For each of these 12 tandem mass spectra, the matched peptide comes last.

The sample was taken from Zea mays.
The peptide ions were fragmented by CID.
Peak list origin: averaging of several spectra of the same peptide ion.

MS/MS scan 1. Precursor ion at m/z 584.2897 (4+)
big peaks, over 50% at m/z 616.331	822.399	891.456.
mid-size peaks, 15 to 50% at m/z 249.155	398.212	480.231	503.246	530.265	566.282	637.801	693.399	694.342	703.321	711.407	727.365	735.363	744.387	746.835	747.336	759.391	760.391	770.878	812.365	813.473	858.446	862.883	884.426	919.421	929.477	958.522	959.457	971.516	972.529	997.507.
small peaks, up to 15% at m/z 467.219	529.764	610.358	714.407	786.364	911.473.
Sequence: VFLHLTMSMTDVHQQVYER
ID confidence: 0.99
Other contenders: none
Assigned peaks: y6 = 822.399 | y5 = 694.342 | y7 = 959.457 | y10 2+ = 637.801 | y7 2+ = 480.231 | y12 2+ M+1 = 747.336 | y12 2+ = 746.835 | b6 = 711.407 | int. FLH = 398.212 | y11 2+ = 703.321 | b6-H2O = 693.399 | y14 2+ = 862.883 | b8 = 929.477 | y4 = 566.282 | y15 2+ = 919.421 | y8 2+ M+1 = 530.265 | y3 = 467.219 | y8 2+ = 529.764 | b8-H2O = 911.473 | b5 = 610.358

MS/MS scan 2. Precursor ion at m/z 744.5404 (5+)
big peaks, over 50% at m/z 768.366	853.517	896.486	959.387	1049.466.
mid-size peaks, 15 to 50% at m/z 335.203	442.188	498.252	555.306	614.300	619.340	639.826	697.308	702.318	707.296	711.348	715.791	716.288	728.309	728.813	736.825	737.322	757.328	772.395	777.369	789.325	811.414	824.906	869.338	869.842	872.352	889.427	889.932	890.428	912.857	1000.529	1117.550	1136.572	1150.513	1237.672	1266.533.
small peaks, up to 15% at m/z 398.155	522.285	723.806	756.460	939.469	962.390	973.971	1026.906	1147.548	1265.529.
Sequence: W[Oxidation]LHSHLHASPLSGNLEVSC[Carbamidomethyl]FGGDELSDSGDHWR
ID confidence: 0.90
Other contenders: none
Assigned peaks: b14-H2O 2+ = 768.366 | y8 = 959.387 | y16 2+ = 912.857 | y15 2+ M+1 = 869.842 | y14 2+ = 789.325 | b16-NH3 2+ M+1 = 890.428 | y13 2+ M+1 = 716.288 | y13 2+ = 715.791 | y7 = 872.352 | y15 2+ = 869.338 | b13-H2O 2+ = 711.348 | b16-NH3 2+ = 889.932 | y3 = 498.252 | b15-H2O 2+ = 824.906 | y6 = 757.328 | b14 2+ = 777.369 | b16-H2O 2+ = 889.427 | y18 2+ = 1026.906 | y17 2+ = 962.390

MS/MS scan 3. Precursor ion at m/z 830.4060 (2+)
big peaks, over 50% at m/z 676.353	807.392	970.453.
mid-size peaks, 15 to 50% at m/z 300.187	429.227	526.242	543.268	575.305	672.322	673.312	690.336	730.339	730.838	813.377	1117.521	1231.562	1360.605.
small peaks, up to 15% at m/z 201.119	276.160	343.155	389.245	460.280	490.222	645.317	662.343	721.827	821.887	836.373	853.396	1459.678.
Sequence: TVVENFYMTDAITR
ID confidence: 0.99
Other contenders: none
Assigned peaks: y8 = 970.453 | y7 = 807.392 | y6 = 676.353 | y9 = 1117.521 | b6 = 690.336 | y10 = 1231.562 | b6-NH3 = 673.312 | y12 2+ M+1 = 730.838 | y5 = 575.305 | b4 = 429.227 | y11 = 1360.605 | y12 2+ = 730.339 | b5 = 543.268 | b3 = 300.187 | b5-NH3 = 526.242 | b6-H2O = 672.322 | b2 = 201.119 | precursor-NH3 2+ = 821.887 | y12-NH3 2+ = 721.827 | y4 = 460.280 | int. VEN = 343.155 | int. VENF = 490.222 | b7-NH3 = 836.373 | b7 = 853.396 | y12 = 1459.678 | a6 = 662.343 | y2 = 276.160 | y3 = 389.245

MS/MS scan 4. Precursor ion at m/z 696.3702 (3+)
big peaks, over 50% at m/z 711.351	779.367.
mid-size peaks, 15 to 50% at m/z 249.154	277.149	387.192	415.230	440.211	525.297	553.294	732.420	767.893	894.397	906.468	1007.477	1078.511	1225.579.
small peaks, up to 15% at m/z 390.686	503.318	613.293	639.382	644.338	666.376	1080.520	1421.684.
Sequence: YLYLLPVFALDPSAHPDR
ID confidence: 0.99
Other contenders: none
Assigned peaks: y7 = 779.367 | y13 2+ = 711.351 | y8 = 894.397 | b3 = 440.211 | b4 = 553.294 | y14 2+ = 767.893 | b2 = 277.149 | a2 = 249.154 | y9 = 1007.477 | y3 = 387.192 | a4 = 525.297 | y11 = 1225.579 | int. PVFA = 415.230 | y10 = 1078.511 | b5 = 666.376 | y11 2+ = 613.293 | int. LYLL = 503.318 | y13 = 1421.684

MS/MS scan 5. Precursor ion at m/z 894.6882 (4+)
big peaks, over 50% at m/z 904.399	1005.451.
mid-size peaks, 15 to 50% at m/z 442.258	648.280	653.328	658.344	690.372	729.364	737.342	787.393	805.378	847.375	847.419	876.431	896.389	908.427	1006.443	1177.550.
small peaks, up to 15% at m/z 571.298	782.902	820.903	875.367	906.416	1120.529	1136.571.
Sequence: VASAIESFALEQLEANSGPVEVSELTGPDVMEEK
ID confidence: 0.90
Other contenders: none
Assigned peaks: y8 = 904.399 | y9 = 1005.451 | y9 M+1 = 1006.443 | y7 = 847.375 | b9 = 876.431 | y17 2+ = 908.427 | b7 = 658.344 | b8-H2O = 787.393 | b5 = 442.258 | b6 = 571.298

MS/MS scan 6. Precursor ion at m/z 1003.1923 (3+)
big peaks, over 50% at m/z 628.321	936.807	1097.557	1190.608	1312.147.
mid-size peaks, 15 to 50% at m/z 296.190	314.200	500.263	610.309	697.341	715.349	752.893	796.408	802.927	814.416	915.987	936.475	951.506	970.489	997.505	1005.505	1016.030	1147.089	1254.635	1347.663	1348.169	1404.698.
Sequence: VTLADQSVYEAQVVGFDQDKDVAVLGIK
ID confidence: 0.90
Other contenders: none
Assigned peaks: y26 3+ M+1 = 936.807 | b6 = 628.321 | y22 2+ = 1190.608 | y24 2+ = 1312.147 | y25 2+ M+1 = 1348.169 | b7 = 715.349 | b8-H2O = 796.408 | y18 2+ = 951.506 | y17 2+ = 915.987 | b5 = 500.263 | y21 2+ = 1147.089 | y26 3+ = 936.475 | precursor-NH3 3+ = 997.505 | y19 2+ = 1016.030 | b7-H2O = 697.341 | b3-H2O = 296.190 | b8 = 814.416 | y23 2+ = 1254.635 | y14 2+ = 752.893 | b3 = 314.200 | b6-H2O = 610.309 | y25 2+ = 1347.663

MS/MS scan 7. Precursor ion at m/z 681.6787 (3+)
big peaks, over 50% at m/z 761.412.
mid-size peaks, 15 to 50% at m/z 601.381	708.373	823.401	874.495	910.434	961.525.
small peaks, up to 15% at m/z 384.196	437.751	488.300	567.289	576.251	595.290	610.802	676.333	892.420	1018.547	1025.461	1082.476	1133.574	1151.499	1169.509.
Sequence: VFHPNIN[Deamidated]SN[Deamidated]GSIC[Carbamidomethyl]LDILK
ID confidence: 0.95
Other contenders: none
Assigned peaks: y6 = 761.412 | y7 = 874.495 | y5 = 601.381 | b7 = 823.401 | b6 = 708.373 | b8 = 910.434 | y8 = 961.525 | y4 = 488.300 | b5 = 595.290 | b10 = 1082.476 | b11 = 1169.509 | b11-H2O = 1151.499 | b3 = 384.196 | y7 2+ = 437.751 | b11-H2O 2+ = 576.251 | y11 2+ = 610.802 | y10 2+ = 567.289 | y9 = 1018.547 | y10 = 1133.574 | b9 = 1025.461

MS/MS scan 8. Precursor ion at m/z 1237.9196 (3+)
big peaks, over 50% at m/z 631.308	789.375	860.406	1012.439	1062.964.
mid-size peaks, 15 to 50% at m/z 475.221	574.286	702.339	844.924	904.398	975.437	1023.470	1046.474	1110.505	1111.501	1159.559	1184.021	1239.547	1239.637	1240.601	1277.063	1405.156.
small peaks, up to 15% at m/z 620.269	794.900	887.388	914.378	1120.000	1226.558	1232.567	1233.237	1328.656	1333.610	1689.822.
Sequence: VENFNSNVAALSVELTPQDMAELESYASAGVQGDR
ID confidence: 0.90
Other contenders: none
Assigned peaks: y19 2+ = 1012.439 | y6 = 631.308 | y8 = 789.375 | y20 2+ = 1062.964 | y9 = 860.406 | b11 = 1159.559 | b10 = 1046.474 | b8 = 904.398 | y5 = 574.286 | y11 M+1 = 1111.501 | y7 = 702.339 | y22 2+ = 1184.021 | y11 = 1110.505 | b9 = 975.437 | y4 = 475.221 | y12 = 1239.547 | y10 = 1023.470 | y24 2+ = 1277.063 | y12 2+ = 620.269 | y25 2+ = 1333.610 | b8-NH3 = 887.388

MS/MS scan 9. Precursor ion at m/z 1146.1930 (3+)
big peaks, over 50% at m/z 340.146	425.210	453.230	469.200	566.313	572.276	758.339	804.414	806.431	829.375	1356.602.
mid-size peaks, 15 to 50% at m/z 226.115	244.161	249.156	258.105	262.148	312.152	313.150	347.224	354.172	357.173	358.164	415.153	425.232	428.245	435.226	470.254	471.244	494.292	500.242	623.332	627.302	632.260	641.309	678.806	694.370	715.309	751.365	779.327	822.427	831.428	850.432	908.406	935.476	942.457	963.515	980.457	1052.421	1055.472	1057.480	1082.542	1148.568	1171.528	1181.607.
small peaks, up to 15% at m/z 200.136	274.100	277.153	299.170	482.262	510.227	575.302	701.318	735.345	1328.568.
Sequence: YIPQQDYFSEGLYTFDIGQNDLAGEFYSR
ID confidence: 0.99
Other contenders: none
Assigned peaks: y6 = 758.339 | y7 = 829.375 | y4 = 572.276 | y3 = 425.210 | y12 = 1356.602 | int. PQQD = 469.200 | int. PQQ = 354.172 | a2 = 249.156 | y8 = 942.457 | int. AGE = 258.105 | int. DLAG = 357.173 | y10 = 1171.528 | int. GQND = 415.153 | y2 = 262.148 | int. PQQDY = 632.260 | int. GLYT = 435.226 | y12 2+ = 678.806 | int. PQQDYF = 779.327 | y9 = 1057.480 | b7 = 908.406 | b8 = 1055.472 | b2 = 277.153 | int. IGQ = 299.170 | y5 = 701.318 | b11 = 1328.568 | y13 2+ = 735.345 | int. SEG = 274.100

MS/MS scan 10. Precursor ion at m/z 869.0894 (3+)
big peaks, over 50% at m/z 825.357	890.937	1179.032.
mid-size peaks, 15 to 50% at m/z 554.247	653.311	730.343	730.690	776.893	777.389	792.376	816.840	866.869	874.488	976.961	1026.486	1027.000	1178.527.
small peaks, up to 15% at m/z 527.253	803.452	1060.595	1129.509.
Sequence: VMWHVGDPMPHEESVASAAVGSAIK
ID confidence: 0.90
Other contenders: none
Assigned peaks: b7 = 825.357 | y18 2+ = 890.937 | b5 = 653.311 | y20 2+ = 976.961 | y10 = 874.488 | y22 3+ = 730.343 | b14 2+ = 816.840 | y23 3+ = 792.376 | y21 2+ M+1 = 1027.000 | y21 2+ = 1026.486 | b4 = 554.247 | y16 2+ = 776.893 | y9 = 803.452 | y12 = 1060.595

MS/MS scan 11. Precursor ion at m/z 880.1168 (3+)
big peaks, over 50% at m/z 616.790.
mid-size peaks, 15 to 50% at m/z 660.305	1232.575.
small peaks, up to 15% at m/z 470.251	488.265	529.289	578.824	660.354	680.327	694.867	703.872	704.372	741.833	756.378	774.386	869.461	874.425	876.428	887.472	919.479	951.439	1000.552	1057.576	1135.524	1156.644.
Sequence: VTTSVSQAILGVYSPPSAAEFTGEAR
ID confidence: 0.90
Other contenders: none
Assigned peaks: y12 2+ = 616.790 | y12 = 1232.575 | y13 2+ = 660.305 | y11 = 1135.524 | b9 = 887.472 | b10 = 1000.552 | b8 = 774.386 | b11 = 1057.576 | y14 2+ = 741.833 | b12 = 1156.644 | b5-H2O = 470.251 | y17 2+ = 876.428 | y6 = 680.327 | b5 = 488.265 | b9-H2O = 869.461 | y9 = 951.439 | precursor-NH3 3+ = 874.425 | b8-H2O = 756.378

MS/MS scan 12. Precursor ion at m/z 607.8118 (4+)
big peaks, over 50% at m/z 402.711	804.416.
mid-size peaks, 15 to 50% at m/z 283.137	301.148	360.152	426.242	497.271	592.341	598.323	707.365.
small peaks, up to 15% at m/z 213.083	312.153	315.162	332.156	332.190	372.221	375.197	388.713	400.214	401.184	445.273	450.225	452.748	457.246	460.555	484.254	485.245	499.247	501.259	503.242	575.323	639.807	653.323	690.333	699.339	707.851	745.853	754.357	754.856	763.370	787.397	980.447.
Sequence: VSNVTIWGNHSTTQVPDFLNAK
ID confidence: 0.90
Other contenders: none
From protein: Malate dehydrogenase [NADP], chloroplastic (P15719)
Assigned peaks: y7 = 804.416 | y7 2+ = 402.711 | y6 = 707.365 | b3 = 301.148 | y5 = 592.341 | int. PDF = 360.152 | b3-H2O = 283.137 | y6-NH3 = 690.333 | b4 = 400.214 | y3 = 332.190 | b14-NH3 2+ = 754.856 | y4 = 445.273 | b13 2+ = 699.339 | int. PD = 213.083 | a4 = 372.221 | y3-NH3 = 315.162 | b14 2+ = 763.370 | b5 = 501.259 | b14-H2O 2+ = 754.357 | y7-NH3 = 787.397 | int. VPD = 312.153 | b12-H2O 2+ = 639.807 | int. FLN = 375.197